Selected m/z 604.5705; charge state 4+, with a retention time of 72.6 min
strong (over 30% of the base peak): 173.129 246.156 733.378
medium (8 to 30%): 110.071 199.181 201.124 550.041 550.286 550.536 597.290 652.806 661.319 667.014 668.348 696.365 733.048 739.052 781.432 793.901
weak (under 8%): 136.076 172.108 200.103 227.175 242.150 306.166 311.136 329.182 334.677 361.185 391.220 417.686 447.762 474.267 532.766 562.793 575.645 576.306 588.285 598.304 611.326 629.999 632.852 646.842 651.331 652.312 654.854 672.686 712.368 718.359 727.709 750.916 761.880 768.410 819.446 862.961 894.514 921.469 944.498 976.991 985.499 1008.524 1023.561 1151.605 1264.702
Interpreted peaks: y2 +AR 246.156, y3 +D 361.185, y4 +L 474.267, y5 +H 611.326, y5++ 306.166, y6 +G 668.348, y6++ 334.677, y7 +L 781.432, y7++ 391.220, y8 +I 894.514, y8++ 447.762, y9 +E 1023.561, y11 +IQ 1264.702, y11++ 632.852, y13++ +HV 750.916, y14++ +H 819.446, y15++ +S 862.961, y15+++ 575.645, y16++ +Y 944.498, y16+++ 629.999, y17++ +Q 1008.524, y17+++ 672.686, y18+++ +A 696.365, y19+++ +Q 739.052, b2 +SI 201.124, b3 +Q 329.182, a2 173.129, int QA-CO 172.108, int IL-CO 199.181, int QA 200.103, int IL 227.175, int IQ 242.150, imm(H) 110.071, imm(Y) 136.076
Candidate peptides:
1. SIQAQYSHHVIQEILGHLDAR 99%
Precursor mass error: +3.1 ppm
Share of listed intensity explained: 62%
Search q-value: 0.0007
Organism: Mus musculus
Termini: one end was not made by the enzyme
Order taken from the database: S1-I2, H9-V10, I11-Q12, A20-R21

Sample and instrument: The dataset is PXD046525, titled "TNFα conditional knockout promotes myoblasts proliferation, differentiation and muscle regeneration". In terms of species, the sample is from Mus musculus. Sample conditions: material: primary myoblasts; genotype: floxed control (Tnf flox); time: 2 days differentiation; extract: nuclear protein fraction. Digestion protease: trypsin. MS/MS on Orbitrap Exploris 480, fragmentation by HCD.